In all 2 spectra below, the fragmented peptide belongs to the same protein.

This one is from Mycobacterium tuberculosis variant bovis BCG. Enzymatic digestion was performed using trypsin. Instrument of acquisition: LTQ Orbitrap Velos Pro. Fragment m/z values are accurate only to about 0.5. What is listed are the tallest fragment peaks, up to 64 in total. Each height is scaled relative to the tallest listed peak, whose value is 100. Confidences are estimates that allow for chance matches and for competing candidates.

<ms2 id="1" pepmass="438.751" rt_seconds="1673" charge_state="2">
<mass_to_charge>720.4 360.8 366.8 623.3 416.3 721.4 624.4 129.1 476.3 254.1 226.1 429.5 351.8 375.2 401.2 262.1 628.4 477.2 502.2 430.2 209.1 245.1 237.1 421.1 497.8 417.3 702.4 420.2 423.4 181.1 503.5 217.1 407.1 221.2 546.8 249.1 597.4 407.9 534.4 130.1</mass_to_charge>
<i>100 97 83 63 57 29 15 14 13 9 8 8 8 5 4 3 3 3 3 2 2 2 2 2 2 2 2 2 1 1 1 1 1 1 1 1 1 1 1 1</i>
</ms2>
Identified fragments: 129.1 a(1) | 226.1 a(2) | 245.1 y(2)-17 | 254.1 b(2) | 262.1 y(2) | 360.8 y(6)^2+ | 375.2 y(3) | 401.2 b(3) | 476.3 y(4) | 477.2 y(4) isotope | 502.2 b(4) | 623.3 y(5) | 624.4 y(5) isotope | 720.4 y(6) | 721.4 y(6) isotope
Top candidate: [+57.0215]-VPFTLSR
Reliability: 0.85
Not ruled out: none of these (prob. 0.15)

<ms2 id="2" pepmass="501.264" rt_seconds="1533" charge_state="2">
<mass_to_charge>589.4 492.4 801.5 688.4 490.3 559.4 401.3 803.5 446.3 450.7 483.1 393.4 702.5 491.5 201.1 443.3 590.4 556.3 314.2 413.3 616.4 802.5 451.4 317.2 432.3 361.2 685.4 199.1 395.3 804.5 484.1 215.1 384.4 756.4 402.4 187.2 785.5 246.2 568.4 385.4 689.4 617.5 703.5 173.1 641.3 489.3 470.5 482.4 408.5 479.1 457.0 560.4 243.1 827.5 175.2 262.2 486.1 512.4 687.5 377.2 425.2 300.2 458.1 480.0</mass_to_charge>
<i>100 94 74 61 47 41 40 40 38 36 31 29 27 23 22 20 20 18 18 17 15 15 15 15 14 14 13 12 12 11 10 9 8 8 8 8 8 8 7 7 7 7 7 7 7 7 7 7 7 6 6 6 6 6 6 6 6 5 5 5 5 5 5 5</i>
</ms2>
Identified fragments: 173.1 a(2) | 175.2 y(1) | 201.1 b(2) | 246.2 y(2) | 300.2 y(3)-17 | 314.2 b(3) | 317.2 y(3) | 401.3 y(7)^2+ | 425.2 b(4)-18 | 443.3 b(4) | 446.3 y(4) | 492.4 precursor-18^2+ | 556.3 b(5) | 559.4 y(5) | 560.4 y(5) isotope | 685.4 b(6) | 688.4 y(6) | 689.4 y(6) isotope | 756.4 b(7) | 801.5 y(7) | 802.5 y(7) isotope | 827.5 b(8)
Top candidate: AEIELEAAR
Reliability: 0.99

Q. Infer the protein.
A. Type 1 encapsulin shell protein (enc, I6WZG6).

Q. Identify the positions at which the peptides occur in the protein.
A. AEIELEAAR (17-25), VPFTLSR (80-86).

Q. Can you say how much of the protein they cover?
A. Together they cover 16 out of 265 residues (6%).